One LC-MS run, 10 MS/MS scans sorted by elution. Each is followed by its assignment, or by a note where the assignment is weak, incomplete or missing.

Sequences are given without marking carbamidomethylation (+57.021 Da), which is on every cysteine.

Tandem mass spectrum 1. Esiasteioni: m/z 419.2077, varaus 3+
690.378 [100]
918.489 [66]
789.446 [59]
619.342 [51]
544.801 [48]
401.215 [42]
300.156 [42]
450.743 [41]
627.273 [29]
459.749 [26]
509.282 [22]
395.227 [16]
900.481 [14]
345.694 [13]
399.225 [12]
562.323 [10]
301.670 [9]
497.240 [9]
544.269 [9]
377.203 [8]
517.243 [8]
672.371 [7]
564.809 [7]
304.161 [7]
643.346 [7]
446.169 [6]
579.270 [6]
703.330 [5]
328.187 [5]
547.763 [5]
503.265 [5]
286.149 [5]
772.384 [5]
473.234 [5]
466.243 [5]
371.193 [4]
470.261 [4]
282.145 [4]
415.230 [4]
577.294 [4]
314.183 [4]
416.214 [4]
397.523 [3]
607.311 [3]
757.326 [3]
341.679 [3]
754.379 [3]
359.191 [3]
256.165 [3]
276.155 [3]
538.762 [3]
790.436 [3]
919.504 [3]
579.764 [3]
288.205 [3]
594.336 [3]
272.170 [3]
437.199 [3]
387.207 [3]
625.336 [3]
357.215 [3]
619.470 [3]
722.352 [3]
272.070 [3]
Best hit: unidentified

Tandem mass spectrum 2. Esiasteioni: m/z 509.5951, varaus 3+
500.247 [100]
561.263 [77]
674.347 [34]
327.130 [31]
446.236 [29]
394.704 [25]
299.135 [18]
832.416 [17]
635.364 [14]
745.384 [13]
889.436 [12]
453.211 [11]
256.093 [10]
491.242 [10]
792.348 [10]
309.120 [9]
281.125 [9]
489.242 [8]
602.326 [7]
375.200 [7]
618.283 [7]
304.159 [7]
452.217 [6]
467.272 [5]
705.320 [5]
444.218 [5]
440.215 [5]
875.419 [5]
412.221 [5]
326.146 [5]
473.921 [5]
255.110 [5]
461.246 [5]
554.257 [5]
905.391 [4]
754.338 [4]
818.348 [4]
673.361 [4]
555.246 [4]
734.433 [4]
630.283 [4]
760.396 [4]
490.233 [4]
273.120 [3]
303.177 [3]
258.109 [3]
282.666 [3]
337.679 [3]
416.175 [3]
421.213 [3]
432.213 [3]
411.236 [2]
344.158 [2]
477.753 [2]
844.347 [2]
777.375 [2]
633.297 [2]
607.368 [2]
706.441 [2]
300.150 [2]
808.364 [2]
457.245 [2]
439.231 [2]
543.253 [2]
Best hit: unassigned
Seems to contain ions of: ARPAAPAVSSGAADER (3+), giving y2 304.159, b5 467.272, y5 561.263, y6 618.283, b7 635.364, y7 705.320, b8 734.433, y8 792.348

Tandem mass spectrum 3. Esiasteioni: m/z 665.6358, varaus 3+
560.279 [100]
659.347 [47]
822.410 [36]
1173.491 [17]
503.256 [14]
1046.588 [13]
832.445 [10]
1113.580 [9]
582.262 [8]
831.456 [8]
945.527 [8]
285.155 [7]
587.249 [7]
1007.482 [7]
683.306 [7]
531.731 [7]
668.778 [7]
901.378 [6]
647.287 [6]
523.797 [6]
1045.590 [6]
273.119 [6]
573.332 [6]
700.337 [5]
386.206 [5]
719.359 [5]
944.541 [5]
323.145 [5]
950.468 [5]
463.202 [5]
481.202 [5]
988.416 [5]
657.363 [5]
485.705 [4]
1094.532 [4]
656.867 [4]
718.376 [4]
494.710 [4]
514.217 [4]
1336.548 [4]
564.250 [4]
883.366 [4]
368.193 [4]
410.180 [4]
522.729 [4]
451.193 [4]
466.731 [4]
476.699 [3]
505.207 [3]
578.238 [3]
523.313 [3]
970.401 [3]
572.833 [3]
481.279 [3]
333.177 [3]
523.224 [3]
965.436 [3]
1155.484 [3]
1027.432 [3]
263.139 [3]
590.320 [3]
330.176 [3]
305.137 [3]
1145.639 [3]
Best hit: no peptide assigned
Seems to contain ions of: ANVTLLEKENAK (2+), giving b3 285.155, b4 386.206, y6 718.376, y7 831.456, y8 944.541, y9 1045.590

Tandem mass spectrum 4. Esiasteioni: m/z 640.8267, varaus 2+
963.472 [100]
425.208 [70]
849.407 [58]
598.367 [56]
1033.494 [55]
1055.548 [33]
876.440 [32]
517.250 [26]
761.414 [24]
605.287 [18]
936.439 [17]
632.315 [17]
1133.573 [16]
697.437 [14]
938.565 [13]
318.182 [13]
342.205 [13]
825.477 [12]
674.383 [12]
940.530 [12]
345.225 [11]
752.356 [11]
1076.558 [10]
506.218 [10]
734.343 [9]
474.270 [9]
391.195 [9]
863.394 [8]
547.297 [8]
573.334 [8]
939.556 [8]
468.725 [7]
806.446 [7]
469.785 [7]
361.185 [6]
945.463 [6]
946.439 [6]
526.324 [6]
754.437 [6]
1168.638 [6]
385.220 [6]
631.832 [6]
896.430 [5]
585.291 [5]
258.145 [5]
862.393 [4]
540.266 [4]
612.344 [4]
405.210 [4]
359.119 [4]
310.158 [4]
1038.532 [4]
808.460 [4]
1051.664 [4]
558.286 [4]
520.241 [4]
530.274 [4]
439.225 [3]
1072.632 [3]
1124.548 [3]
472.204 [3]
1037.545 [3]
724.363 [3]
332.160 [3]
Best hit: FVPSPFVDSER selected as M+1
Posterior probability: 0.90
Alternatives: none found
Assigned peaks: {"391.195": "y3", "506.218": "y4", "605.287": "y5", "752.356": "y6", "849.407": "y7", "425.208": "y7²⁺", "936.439": "y8", "468.725": "y8²⁺", "1033.494": "y9", "517.250": "y9²⁺", "734.343": "y6-H2O", "332.160": "internal-SPF"}

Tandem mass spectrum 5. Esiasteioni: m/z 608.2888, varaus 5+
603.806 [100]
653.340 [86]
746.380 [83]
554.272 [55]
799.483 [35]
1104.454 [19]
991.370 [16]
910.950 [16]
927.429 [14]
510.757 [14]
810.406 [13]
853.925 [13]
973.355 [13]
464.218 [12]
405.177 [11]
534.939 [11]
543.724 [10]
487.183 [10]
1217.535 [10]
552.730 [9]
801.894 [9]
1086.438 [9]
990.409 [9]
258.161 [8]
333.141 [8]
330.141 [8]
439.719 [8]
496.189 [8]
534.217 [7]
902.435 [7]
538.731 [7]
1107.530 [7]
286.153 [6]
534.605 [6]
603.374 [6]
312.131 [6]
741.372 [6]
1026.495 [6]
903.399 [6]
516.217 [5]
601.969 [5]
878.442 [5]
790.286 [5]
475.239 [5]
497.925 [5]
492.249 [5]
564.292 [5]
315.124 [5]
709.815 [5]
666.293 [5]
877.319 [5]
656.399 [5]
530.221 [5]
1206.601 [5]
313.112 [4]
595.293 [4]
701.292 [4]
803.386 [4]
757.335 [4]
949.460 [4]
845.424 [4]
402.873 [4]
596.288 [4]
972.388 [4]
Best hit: unassigned

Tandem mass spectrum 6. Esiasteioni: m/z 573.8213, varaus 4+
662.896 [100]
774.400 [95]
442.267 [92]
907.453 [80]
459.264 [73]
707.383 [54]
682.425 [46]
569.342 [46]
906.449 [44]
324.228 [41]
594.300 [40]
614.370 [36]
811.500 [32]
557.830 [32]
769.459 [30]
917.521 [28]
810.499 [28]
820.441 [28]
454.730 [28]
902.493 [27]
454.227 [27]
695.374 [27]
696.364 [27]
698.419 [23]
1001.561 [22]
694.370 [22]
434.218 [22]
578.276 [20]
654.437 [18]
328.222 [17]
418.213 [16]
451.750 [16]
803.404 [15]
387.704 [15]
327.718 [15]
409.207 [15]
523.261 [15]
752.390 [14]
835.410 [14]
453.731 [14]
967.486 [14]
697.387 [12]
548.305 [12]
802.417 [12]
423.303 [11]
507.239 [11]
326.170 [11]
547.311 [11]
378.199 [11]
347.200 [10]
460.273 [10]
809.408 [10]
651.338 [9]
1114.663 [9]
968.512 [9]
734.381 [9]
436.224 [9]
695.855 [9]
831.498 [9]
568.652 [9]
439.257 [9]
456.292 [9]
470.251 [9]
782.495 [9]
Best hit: unidentified
Seems to contain ions of: LREIGIQPDFLVCR (3+), giving y3 434.218, b5 569.342, b6 682.425, y5 694.370, y7 906.449

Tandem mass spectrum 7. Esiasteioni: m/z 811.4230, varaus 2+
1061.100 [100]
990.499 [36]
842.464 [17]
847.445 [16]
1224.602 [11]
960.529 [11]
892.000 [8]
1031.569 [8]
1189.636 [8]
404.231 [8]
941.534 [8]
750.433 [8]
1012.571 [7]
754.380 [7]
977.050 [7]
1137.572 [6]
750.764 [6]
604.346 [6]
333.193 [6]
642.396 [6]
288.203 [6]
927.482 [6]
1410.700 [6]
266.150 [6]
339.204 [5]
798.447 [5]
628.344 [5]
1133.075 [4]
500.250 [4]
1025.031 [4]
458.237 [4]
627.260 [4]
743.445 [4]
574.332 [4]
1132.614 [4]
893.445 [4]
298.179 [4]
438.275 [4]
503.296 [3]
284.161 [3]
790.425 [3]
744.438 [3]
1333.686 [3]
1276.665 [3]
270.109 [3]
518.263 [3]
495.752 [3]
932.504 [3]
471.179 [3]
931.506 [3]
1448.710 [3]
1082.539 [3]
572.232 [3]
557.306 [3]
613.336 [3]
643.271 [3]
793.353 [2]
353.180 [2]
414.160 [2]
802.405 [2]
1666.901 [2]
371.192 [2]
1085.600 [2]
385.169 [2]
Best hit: no confident match

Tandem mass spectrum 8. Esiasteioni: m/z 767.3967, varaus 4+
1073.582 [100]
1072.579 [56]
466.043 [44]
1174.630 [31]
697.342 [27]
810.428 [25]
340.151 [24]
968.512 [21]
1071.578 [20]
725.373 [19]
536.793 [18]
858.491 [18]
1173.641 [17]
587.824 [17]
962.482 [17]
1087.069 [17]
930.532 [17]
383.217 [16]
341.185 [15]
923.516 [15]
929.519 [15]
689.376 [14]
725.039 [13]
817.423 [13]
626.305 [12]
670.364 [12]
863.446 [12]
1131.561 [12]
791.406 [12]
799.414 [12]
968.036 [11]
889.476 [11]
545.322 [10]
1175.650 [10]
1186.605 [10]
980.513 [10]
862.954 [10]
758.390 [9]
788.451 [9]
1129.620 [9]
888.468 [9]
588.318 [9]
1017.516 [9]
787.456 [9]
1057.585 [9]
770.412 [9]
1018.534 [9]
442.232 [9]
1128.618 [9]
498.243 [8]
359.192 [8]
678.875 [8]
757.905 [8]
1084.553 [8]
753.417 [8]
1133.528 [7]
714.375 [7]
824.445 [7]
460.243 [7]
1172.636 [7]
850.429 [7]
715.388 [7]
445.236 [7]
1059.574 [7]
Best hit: unknown

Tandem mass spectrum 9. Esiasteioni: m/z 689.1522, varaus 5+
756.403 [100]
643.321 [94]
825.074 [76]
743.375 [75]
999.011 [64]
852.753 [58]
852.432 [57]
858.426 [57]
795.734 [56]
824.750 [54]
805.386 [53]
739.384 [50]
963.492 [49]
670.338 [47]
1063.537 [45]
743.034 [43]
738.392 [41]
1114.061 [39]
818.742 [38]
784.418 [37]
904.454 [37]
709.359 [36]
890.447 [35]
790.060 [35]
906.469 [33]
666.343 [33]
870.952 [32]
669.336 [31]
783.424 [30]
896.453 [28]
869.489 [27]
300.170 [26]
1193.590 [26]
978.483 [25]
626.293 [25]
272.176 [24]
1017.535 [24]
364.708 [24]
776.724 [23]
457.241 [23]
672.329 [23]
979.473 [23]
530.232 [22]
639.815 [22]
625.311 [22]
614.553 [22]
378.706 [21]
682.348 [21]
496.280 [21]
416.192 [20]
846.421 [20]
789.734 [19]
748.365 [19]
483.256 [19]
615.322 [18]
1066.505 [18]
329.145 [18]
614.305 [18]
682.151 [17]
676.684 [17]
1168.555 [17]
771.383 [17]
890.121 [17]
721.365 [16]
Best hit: no confident match

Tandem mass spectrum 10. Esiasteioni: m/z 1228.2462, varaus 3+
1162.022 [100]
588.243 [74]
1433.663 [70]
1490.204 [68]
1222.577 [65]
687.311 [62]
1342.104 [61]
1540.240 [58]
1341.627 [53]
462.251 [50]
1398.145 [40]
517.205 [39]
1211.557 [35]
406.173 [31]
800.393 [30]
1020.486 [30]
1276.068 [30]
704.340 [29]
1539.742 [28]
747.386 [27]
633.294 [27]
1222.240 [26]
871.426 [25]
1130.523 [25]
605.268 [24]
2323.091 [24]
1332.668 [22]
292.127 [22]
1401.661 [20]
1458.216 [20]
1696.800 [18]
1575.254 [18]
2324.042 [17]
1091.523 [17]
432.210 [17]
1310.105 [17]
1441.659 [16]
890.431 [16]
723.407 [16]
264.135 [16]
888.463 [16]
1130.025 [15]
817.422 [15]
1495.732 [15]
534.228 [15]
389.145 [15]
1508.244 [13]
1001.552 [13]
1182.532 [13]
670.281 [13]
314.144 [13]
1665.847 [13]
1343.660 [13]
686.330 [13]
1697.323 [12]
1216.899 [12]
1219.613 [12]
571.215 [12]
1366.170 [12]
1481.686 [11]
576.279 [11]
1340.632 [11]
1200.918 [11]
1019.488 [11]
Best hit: QYNQAVIALMEVPESETHM(+15.99)YGIAAGTDLGDGVMR
Posterior probability: 0.99
Alternatives: none found
Assigned peaks: {"462.251": "y4", "747.386": "y7", "1020.486": "y10", "1091.523": "y11", "1332.668": "y14", "1495.732": "y15", "1162.022": "y22²⁺", "1211.557": "y23²⁺", "1276.068": "y24²⁺", "1398.145": "y26²⁺", "1433.663": "y27²⁺", "1490.204": "y28²⁺", "1539.742": "y29²⁺", "1575.254": "y30²⁺", "292.127": "b2", "406.173": "b3", "534.228": "b4", "605.268": "b5", "704.340": "b6", "817.422": "b7", "888.463": "b8", "1001.552": "b9", "1130.025": "y22-CH4SO²⁺", "1401.661": "y27-CH4SO²⁺", "1481.686": "y28-NH3²⁺", "389.145": "b3-NH3", "517.205": "b4-NH3", "588.243": "b5-NH3", "686.330": "b6-H2O", "687.311": "b6-NH3", "800.393": "b7-NH3", "871.426": "b8-NH3", "1343.660": "b12-NH3", "264.135": "a2", "1222.240": "precursor-H2O³⁺", "1222.577": "precursor-NH3³⁺", "314.144": "internal-NQA", "1130.523": "y22-CH4SO²⁺ iso1", "1540.240": "y29²⁺ iso1"}

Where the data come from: The sample was obtained from Myxococcus xanthus. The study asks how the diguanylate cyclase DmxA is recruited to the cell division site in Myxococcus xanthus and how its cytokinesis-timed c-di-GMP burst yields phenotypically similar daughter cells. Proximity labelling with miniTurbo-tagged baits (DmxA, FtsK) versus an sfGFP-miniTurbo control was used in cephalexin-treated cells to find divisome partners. Experimental condition: material: cells; treatment: biotin 100 µM and cephalexin 35 µg/ml; time: 4 h; medium: 1% CTT liquid medium; extract: streptavidin enrichment of biotinylated proteins, on-bead tryptic digest. The peptides result from digestion with trypsin. Instrument: Orbitrap Exploris 480 (fragmentation by HCD).